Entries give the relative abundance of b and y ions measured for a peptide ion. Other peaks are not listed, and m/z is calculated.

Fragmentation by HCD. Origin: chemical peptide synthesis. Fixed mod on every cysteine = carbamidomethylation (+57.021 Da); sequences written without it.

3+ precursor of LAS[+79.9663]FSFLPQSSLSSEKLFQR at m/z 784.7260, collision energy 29
	m=175.119;h=2 "y(1)"
	m=185.128;h=6 "b(2)"
	m=352.127;h=5 "b(3)"
	m=450.246;h=3 "y(3)"
	m=497.769;h=1 "y(8)++"
	m=563.330;h=3 "y(4)"
	m=597.828;h=1 "y(10)++"
	m=641.344;h=3 "y(11)++"
	m=705.373;h=3 "y(12)++"
	m=753.899;h=100 "y(13)++"
	m=810.441;h=23 "y(14)++"
	m=883.975;h=17 "y(15)++"
	m=907.500;h=2 "y(7)"
	m=927.491;h=26 "y(16)++"
	m=994.532;h=5 "y(8)"
	m=1001.026;h=5 "y(17)++"
	m=1084.525;h=3 "y(18)++"
	m=1107.616;h=2 "y(9)"
	m=1194.648;h=2 "y(10)"
	m=1281.680;h=4 "y(11)"
	m=1506.791;h=5 "y(13)"

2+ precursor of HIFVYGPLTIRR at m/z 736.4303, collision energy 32
	m=175.119;h=54 "y(1)"
	m=251.150;h=100 "b(2)"
	m=398.219;h=32 "b(3)"
	m=497.287;h=23 "b(4)"
	m=537.825;h=3 "y(9)++"
	m=611.359;h=27 "y(10)++"
	m=660.350;h=8 "b(5)"
	m=667.901;h=21 "y(11)++"
	m=755.489;h=9 "y(6)"
	m=812.510;h=24 "y(7)"
	m=975.573;h=25 "y(8)"
	m=1074.642;h=16 "y(9)"
	m=1221.710;h=49 "y(10)"
	m=1297.742;h=15 "b(11)"
	m=1334.794;h=5 "y(11)"

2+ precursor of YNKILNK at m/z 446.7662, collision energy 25
	m=147.113;h=42 "y(1)"
	m=244.166;h=8 "y(4)++"
	m=261.156;h=36 "y(2)"
	m=278.114;h=43 "b(2)"
	m=308.213;h=9 "y(5)++"
	m=365.235;h=45 "y(6)++"
	m=374.240;h=41 "y(3)"
	m=406.208;h=8 "b(3)"
	m=487.324;h=59 "y(4)"
	m=519.293;h=38 "b(4)"
	m=615.419;h=100 "y(5)"
	m=632.377;h=19 "b(5)"
	m=729.462;h=58 "y(6)"
	m=746.420;h=11 "b(6)"

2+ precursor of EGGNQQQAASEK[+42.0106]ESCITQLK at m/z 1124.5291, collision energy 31
	m=147.113;h=7 "y(1)"
	m=260.197;h=18 "y(2)"
	m=358.136;h=5 "b(4)"
	m=388.255;h=5 "y(3)"
	m=486.194;h=17 "b(5)"
	m=489.303;h=62 "y(4)"
	m=602.387;h=17 "y(5)"
	m=614.253;h=18 "b(6)"
	m=742.311;h=7 "b(7)"
	m=762.418;h=21 "y(6)"
	m=813.349;h=7 "b(8)"
	m=849.450;h=47 "y(7)"
	m=884.386;h=5 "b(9)"
	m=978.492;h=46 "y(8)"
	m=1148.598;h=37 "y(9)"
	m=1277.641;h=34 "y(10)"
	m=1364.673;h=100 "y(11)"
	m=1435.710;h=71 "y(12)"
	m=1506.747;h=65 "y(13)"
	m=1634.805;h=18 "y(14)"

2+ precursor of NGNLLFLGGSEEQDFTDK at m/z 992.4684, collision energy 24
	m=172.072;h=6 "b(2)"
	m=262.140;h=6 "y(2)"
	m=286.115;h=23 "b(3)"
	m=363.187;h=9 "y(3)"
	m=399.199;h=35 "b(4)"
	m=510.256;h=9 "y(4)"
	m=512.283;h=18 "b(5)"
	m=625.283;h=12 "y(5)"
	m=659.351;h=18 "b(6)"
	m=736.831;h=2 "y(13)++"
	m=753.341;h=5 "y(6)"
	m=772.435;h=11 "b(7)"
	m=829.457;h=4 "b(8)"
	m=849.915;h=3 "y(15)++"
	m=882.384;h=4 "y(7)"
	m=1011.427;h=7 "y(8)"
	m=1098.459;h=7 "y(9)"
	m=1155.480;h=22 "y(10)"
	m=1212.501;h=100 "y(11)"
	m=1231.595;h=3 "b(12)"
	m=1325.586;h=54 "y(12)"
	m=1472.654;h=63 "y(13)"
	m=1585.738;h=24 "y(14)"
	m=1698.822;h=4 "y(15)"

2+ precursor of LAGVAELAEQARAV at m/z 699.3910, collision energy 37
	m=185.128;h=60 "b(2)"
	m=189.123;h=2 "y(2)"
	m=242.150;h=100 "b(3)"
	m=341.218;h=12 "b(4)"
	m=345.224;h=12 "y(3)"
	m=412.255;h=4 "b(5)"
	m=416.262;h=16 "y(4)"
	m=541.298;h=6 "b(6)"
	m=544.320;h=27 "y(5)"
	m=673.363;h=33 "y(6)"
	m=744.400;h=70 "y(7)"
	m=857.484;h=54 "y(8)"
	m=986.527;h=46 "y(9)"
	m=1057.564;h=92 "y(10)"
	m=1156.632;h=5 "y(11)"
	m=1213.654;h=22 "y(12)"
	m=1284.691;h=7 "y(13)"

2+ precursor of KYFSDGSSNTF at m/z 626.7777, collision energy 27
	m=166.086;h=100 "y(1)"
	m=267.134;h=68 "y(2)"
	m=292.166;h=17 "b(2)"
	m=381.177;h=3 "y(3)"
	m=393.177;h=3 "b(7)++"
	m=439.234;h=27 "b(3)"
	m=468.209;h=2 "y(4)"
	m=493.714;h=2 "b(9)++"
	m=526.266;h=9 "b(4)"
	m=544.238;h=61 "b(10)++"
	m=612.262;h=2 "y(6)"
	m=641.293;h=24 "b(5)"
	m=698.314;h=12 "b(6)"
	m=727.289;h=2 "y(7)"
	m=785.346;h=31 "b(7)"
	m=814.321;h=4 "y(8)"
	m=872.378;h=30 "b(8)"
	m=961.390;h=2 "y(9)"
	m=986.421;h=73 "b(9)"
	m=1087.469;h=36 "b(10)"

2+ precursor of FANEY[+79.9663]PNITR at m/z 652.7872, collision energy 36
	m=175.119;h=19 "y(1)"
	m=219.113;h=19 "b(2)"
	m=276.167;h=17 "y(2)"
	m=300.677;h=5 "y(5)++"
	m=333.156;h=7 "b(3)"
	m=389.251;h=6 "y(3)"
	m=462.198;h=2 "b(4)"
	m=503.294;h=6 "y(4)"
	m=600.346;h=100 "y(5)"
	m=843.376;h=34 "y(6)"
	m=972.419;h=10 "y(7)"
	m=1086.462;h=20 "y(8)"
	m=1157.499;h=5 "y(9)"

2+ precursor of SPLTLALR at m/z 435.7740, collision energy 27
	m=175.119;h=6 "y(1)"
	m=185.092;h=34 "b(2)"
	m=288.203;h=4 "y(2)"
	m=298.176;h=12 "b(3)"
	m=343.732;h=2 "y(6)++"
	m=359.240;h=19 "y(3)"
	m=392.258;h=53 "y(7)++"
	m=399.224;h=7 "b(4)"
	m=472.324;h=41 "y(4)"
	m=573.372;h=100 "y(5)"
	m=583.345;h=2 "b(6)"
	m=686.456;h=62 "y(6)"
	m=783.509;h=4 "y(7)"

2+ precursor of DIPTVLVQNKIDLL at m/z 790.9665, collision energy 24
	m=132.102;h=2 "y(1)"
	m=229.118;h=12 "b(2)"
	m=245.186;h=12 "y(2)"
	m=326.171;h=1 "b(3)"
	m=360.213;h=4 "y(3)"
	m=427.219;h=2 "b(4)"
	m=526.287;h=7 "b(5)"
	m=554.822;h=21 "b(10)++"
	m=601.392;h=2 "y(5)"
	m=611.364;h=15 "b(11)++"
	m=639.371;h=9 "b(6)"
	m=668.877;h=23 "b(12)++"
	m=676.911;h=100 "y(12)++"
	m=715.435;h=6 "y(6)"
	m=725.419;h=12 "b(13)++"
	m=738.440;h=7 "b(7)"
	m=843.493;h=10 "y(7)"
	m=866.498;h=1 "b(8)"
	m=942.562;h=14 "y(8)"
	m=980.541;h=1 "b(9)"
	m=1055.646;h=15 "y(9)"
	m=1108.636;h=5 "b(10)"
	m=1154.714;h=3 "y(10)"
	m=1221.720;h=7 "b(11)"
	m=1255.762;h=2 "y(11)"
	m=1336.747;h=9 "b(12)"
	m=1352.815;h=3 "y(12)"

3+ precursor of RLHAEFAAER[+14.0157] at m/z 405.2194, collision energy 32
	m=189.135;h=44 "y(1)"
	m=204.129;h=73 "b(3)++"
	m=239.648;h=34 "b(4)++"
	m=270.192;h=23 "b(2)"
	m=304.169;h=55 "b(5)++"
	m=318.177;h=13 "y(2)"
	m=377.703;h=11 "b(6)++"
	m=389.214;h=48 "y(3)"
	m=407.251;h=95 "b(3)"
	m=413.222;h=2 "b(7)++"
	m=460.251;h=80 "y(4)"
	m=478.288;h=27 "b(4)"
	m=607.320;h=100 "y(5)"
	m=736.362;h=22 "y(6)"
	m=754.399;h=2 "b(6)"
	m=807.400;h=9 "y(7)"